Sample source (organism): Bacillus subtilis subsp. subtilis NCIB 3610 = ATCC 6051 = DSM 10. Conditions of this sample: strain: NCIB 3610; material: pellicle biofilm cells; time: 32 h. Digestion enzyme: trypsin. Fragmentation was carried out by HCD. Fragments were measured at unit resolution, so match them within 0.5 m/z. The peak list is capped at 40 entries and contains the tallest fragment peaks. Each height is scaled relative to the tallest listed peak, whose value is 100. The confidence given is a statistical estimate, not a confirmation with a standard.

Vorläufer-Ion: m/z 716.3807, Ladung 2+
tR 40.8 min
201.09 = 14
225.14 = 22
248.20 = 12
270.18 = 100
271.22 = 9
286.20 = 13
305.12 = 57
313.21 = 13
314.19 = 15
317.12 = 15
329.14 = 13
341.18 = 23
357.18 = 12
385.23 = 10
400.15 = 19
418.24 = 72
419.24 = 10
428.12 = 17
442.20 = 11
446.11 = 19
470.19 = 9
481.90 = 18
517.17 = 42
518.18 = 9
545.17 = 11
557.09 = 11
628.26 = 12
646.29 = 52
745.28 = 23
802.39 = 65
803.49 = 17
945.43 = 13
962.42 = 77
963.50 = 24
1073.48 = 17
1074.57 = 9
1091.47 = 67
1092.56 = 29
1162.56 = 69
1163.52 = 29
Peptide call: GVLAEC(cam)GVEVLGTK
Chance of being right: 99%
Modifications: carbamidomethylation on C6 | Chemical formula: C61H106N16O21S | Calculated mass: 1430.7439 Da | Taxon: Bacillus subtilis | Observed mass: 1430.747 Da
Fragment matches: 248.20 is y2, 270.18 is b3, 305.12 is y3, 313.21 is a4, 341.18 is b4, 400.15 is y4-H2O, 418.24 is y4, 419.24 is y4+i, 442.20 is a5, 470.19 is b5, 481.90 is y9(2+), 517.17 is y5, 518.18 is y5+i, 628.26 is y6-H2O, 646.29 is y6, 745.28 is y7, 802.39 is y8, 803.49 is y8+i, 945.43 is y9-NH3, 962.42 is y9, 963.50 is y9+i, 1073.48 is y10-H2O, 1074.57 is y10-H2O+i, 1091.47 is y10, 1092.56 is y10+i, 1162.56 is y11, 1163.52 is y11+i